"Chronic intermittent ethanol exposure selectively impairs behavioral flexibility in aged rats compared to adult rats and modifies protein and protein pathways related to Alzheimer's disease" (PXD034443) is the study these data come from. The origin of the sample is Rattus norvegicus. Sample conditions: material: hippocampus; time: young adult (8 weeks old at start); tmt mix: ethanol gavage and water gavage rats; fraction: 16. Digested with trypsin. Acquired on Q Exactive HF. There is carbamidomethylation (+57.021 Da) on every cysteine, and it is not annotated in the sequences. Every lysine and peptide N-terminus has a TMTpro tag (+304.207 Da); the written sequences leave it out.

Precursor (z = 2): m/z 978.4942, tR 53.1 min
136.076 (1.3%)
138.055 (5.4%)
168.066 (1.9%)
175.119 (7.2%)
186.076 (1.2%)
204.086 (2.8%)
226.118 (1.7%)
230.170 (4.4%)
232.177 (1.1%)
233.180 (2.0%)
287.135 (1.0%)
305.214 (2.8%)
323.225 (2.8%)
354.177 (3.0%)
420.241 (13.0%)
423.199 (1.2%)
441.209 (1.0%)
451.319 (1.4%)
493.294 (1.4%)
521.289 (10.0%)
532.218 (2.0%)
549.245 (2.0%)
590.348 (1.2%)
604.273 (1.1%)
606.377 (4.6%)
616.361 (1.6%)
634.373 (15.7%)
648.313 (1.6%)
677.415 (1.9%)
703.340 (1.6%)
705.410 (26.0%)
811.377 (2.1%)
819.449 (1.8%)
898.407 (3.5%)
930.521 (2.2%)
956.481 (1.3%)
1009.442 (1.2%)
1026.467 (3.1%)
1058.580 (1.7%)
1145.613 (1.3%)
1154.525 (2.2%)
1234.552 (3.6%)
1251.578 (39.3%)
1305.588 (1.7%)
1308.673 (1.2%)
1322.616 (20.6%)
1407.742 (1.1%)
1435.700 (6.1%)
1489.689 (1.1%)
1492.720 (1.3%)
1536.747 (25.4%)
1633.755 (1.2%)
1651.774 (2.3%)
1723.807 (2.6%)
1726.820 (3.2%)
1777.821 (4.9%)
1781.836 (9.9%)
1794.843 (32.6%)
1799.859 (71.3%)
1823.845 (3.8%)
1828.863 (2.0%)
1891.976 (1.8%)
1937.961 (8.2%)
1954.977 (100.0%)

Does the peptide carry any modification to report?
No reportable modification.

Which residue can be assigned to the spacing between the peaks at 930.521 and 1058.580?
Measured gap 128.059 versus residue mass 128.059: a match to glutamine (Q).

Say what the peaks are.
175.119 y1, 549.245 y4, 648.313 y5, 811.377 y6, 898.407 y7, 1026.467 y8, 1154.525 y9, 1251.578 y10, 1322.616 y11, 1435.700 y12, 1536.747 y13, 420.241 b1, 521.289 b2, 634.373 b3, 705.410 b4, 930.521 b6, 1058.580 b7, 1145.613 b8, 1308.673 b9, 1407.742 b10, 287.135 y2-NH3, 532.218 y4-NH3, 1009.442 y8-NH3, 1234.552 y10-NH3, 1305.588 y11-NH3, 616.361 b3-H2O, 493.294 a2, 606.377 a3, 677.415 a4, 226.118 internal PQ, 354.177 internal PQQ, 441.209 internal PQQS, 604.273 internal PQQSY, 703.340 internal PQQSYV, 136.076 imm Y, 305.214 intact tag

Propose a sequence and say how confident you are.
1) DTIAPQQSYVNMER, 99%

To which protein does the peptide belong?
Protein associated with LIN7 2, MAGUK p55 family member (Pals2, A0A0G2K4N7), residues 211 to 224.

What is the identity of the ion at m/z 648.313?
m/z 648.313: y5, the last 5 residues (VNMER), charge 1+.